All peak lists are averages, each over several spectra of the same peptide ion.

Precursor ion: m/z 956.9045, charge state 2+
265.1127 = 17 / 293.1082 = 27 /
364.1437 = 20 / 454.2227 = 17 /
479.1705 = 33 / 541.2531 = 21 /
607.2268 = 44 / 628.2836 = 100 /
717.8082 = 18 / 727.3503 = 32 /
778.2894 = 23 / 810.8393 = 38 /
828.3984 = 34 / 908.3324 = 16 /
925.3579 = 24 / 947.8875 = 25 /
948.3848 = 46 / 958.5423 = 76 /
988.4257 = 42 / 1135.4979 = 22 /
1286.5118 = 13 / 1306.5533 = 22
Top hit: YEADQGNFC[Carbamidomethyl]TVSSGSYK
Conf.: 0.99
Elemental formula: C81H117N21O31S; Calculated monoisotopic mass: 1911.7945 Da; Cleavages seen: 11 of 16
Annotated peaks:
265.1127 a2
293.1082 b2
364.1437 b3
454.2227 y4
479.1705 b4
541.2531 y5
607.2268 b5
628.2836 y6
717.8082 y13^2
727.3503 y7
778.2894 b7
810.8393 y15^2
828.3984 y8
908.3324 b8-NH3
925.3579 b8
947.8875 precursor-H2O^2
948.3848 precursor-NH3^2
988.4257 y9
1135.4979 y10
1306.5533 y12

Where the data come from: Derived from Zea mays. Fragmentation | CID.